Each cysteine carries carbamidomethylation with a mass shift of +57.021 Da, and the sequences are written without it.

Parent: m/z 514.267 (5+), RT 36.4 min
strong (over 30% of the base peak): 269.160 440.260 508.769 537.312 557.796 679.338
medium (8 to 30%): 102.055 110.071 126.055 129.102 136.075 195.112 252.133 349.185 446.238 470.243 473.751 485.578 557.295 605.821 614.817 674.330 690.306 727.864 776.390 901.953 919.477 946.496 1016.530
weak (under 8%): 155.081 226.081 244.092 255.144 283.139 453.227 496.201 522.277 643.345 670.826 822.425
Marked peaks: y5 at 537.31, y4 at 440.26, y5^2 at 269.16, b13^2 at 679.34, y10^2 at 508.77, b11^2 at 557.80, int(PPPPG) at 446.24, b18^2 at 901.95, b12^2 at 614.82, y11^2 at 557.30, b14^2 at 727.86, b9^2 at 473.75, y9 at 919.48, b2^2 at 129.10, int(PPG) at 252.13, y10 at 1016.53, y12^2 at 605.82, Imm-E at 102.06, b14^3 at 485.58, int(PPPG) at 349.19, b9 at 946.50, b15^2 at 776.39, int(PP) at 195.11, y2-17 at 255.14, b10^2 at 522.28, b13-17^2 at 670.83, int(PG) at 155.08, y8 at 822.43, int(PAN) at 283.14, int(PPDAD) at 496.20, int(NE) at 244.09, b13^3 at 453.23, int(NE-18) at 226.08
Suggested sequence: KKPPPPDADPANEPPPPGPMPPAPR (firm, 99%)
Molecular formula: C116H179N31O33S
Intensity explained: 89%
Species: Homo sapiens
Order not fixed by the main ion series: P3-D9, P19-M20, P22-R25

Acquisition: The sample analysed here came from Homo sapiens. Conditions of this sample: strain: HEK293; material: cells; method: SILAC labelling; fraction: 04. Enzyme: trypsin. The fragments were produced by HCD.